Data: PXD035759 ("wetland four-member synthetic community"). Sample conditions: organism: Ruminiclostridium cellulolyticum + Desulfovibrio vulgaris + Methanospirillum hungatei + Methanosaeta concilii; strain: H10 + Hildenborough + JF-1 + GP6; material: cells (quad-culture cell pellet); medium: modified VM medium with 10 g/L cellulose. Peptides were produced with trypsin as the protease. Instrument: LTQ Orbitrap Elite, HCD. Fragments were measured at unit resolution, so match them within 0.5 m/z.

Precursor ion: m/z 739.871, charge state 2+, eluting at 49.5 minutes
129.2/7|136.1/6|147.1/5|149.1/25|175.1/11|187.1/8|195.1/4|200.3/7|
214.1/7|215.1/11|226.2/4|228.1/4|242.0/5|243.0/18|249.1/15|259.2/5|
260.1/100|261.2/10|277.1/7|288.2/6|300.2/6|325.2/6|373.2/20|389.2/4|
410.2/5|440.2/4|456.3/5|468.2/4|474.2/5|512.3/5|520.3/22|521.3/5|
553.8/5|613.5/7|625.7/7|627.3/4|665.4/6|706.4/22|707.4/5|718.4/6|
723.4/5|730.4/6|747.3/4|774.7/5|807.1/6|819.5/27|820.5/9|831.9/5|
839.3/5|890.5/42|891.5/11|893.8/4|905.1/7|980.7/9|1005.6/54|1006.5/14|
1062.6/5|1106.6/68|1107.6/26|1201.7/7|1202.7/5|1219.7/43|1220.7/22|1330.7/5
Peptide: MQITDAIADMLTR
ID confidence: 99%
Also possible: none
Formula: C61H107N17O21S2
Bond coverage: 9 of 12
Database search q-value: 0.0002
Residues whose order the peaks leave open: M1-Q2, A8-D9, L11-T12
Annotation: 175.1 = y1, 389.2 = y3, 520.3 = y4, 706.4 = y6, 819.5 = y7, 890.5 = y8, 1005.6 = y9, 1106.6 = y10, 553.8 = y10 2+, 1219.7 = y11, 260.1 = b2, 373.2 = b3, 474.2 = b4, 259.2 = y2-NH3, 1201.7 = y11-H2O, 1330.7 = y12-NH3, 243.0 = b2-NH3, 456.3 = b4-H2O, 1062.6 = a10, 521.3 = y4 isotope, 707.4 = y6 isotope, 820.5 = y7 isotope, 891.5 = y8 isotope, 1006.5 = y9 isotope, 1107.6 = y10 isotope, 1220.7 = y11 isotope